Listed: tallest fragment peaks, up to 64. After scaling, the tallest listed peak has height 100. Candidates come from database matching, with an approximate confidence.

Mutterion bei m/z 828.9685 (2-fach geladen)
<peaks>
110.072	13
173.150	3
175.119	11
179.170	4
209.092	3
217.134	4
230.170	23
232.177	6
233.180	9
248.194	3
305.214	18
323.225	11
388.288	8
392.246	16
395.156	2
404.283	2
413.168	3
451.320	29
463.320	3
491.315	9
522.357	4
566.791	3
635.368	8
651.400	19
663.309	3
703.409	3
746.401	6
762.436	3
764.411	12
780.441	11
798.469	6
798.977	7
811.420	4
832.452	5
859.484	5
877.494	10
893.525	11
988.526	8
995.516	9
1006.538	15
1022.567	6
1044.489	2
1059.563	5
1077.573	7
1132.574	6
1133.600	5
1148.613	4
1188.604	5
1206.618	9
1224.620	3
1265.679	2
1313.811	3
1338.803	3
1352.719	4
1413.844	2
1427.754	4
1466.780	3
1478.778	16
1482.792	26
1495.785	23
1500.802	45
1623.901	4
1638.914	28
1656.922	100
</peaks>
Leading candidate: SDK(tmtpro)ELEAEK(tmtpro)
Chance of being right: 99%
Precursor error: -0.2 ppm
Intensity explained: 44%
Organism: Python bivittatus
Peak annotations:
305.214,cleaved tag
451.320,y1
635.368,b3
651.400,y3
746.401,b4-H2O
762.436,y4-H2O
764.411,b4
780.441,y4
859.484,b5-H2O
877.494,b5
893.525,y5
988.526,b6-H2O
1006.538,b6
1022.567,y6
1059.563,b7-H2O
1077.573,b7
1188.604,b8-H2O
1206.618,b8
1656.922,prec

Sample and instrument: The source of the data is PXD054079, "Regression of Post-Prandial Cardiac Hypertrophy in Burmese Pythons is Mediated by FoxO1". Organism of origin: Python bivittatus. Peptides were generated by digestion with trypsin. These spectra were measured on Q Exactive HF-X. The peak lists were processed by MaxQuant, which moves fragments of known charge to their 1+ m/z.